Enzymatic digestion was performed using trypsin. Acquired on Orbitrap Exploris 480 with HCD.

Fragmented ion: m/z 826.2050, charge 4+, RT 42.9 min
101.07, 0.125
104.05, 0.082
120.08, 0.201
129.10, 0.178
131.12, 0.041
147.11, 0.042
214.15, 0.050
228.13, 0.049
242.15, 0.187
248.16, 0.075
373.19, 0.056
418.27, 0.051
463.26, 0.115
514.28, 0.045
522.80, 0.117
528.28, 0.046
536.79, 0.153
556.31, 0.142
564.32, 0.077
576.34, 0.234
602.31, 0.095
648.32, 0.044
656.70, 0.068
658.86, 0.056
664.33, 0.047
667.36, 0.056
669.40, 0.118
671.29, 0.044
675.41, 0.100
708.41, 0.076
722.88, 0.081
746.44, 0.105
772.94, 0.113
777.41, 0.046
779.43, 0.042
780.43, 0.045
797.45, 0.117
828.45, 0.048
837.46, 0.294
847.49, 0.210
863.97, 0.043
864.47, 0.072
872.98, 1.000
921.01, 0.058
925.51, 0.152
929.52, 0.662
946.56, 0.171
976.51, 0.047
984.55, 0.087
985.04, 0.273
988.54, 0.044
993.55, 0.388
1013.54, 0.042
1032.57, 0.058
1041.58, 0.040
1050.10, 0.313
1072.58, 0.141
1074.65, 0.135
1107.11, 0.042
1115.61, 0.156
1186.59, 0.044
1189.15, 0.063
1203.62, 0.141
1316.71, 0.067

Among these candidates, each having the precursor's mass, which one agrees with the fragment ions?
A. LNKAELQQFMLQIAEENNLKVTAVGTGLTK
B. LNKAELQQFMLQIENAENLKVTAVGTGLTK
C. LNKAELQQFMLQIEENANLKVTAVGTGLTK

Which one? A, LNKAELQQFMLQIAEENNLKVTAVGTGLTK.

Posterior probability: 99%
Identified fragments: 872.98: y17++, 929.52: y18++, 993.55: y19++, 1050.10: y20++, 837.46: y16++, 985.04: y19-NH3++, 576.34: y6, 847.49: y9, 120.08: imm(F), 242.15: int(LQ), 129.10: y1-H2O, 946.56: y10, 1115.61: y21++, 536.79: b9++, 925.51: b8, 556.31: b5, 1072.58: b9, 1203.62: b10, 1074.65: y11, 101.07: imm(Q), 669.40: b6, 797.45: b7, 463.26: b8++, 772.94: y15++, 746.44: y8, 675.41: y7, 602.31: b10++, 984.55: y19-H2O++, 104.05: imm(M), 722.88: b12++, 708.41: y14++, 248.16: y2, 864.47: y17-NH3++, 1316.71: b11, 1189.15: y22++, 921.01: y18-NH3++, 658.86: b11++, 373.19: int(MLQ), 418.27: y4, 214.15: int(LQ-CO), 228.13: b2, 828.45: y16-H2O++, 528.28: b9-NH3++, 780.43: b7-NH3, 1186.59: b10-NH3, 863.97: y17-H2O++, 147.11: y1, 779.43: b13++, 1107.11: y21-NH3++, 1041.58: y20-NH3++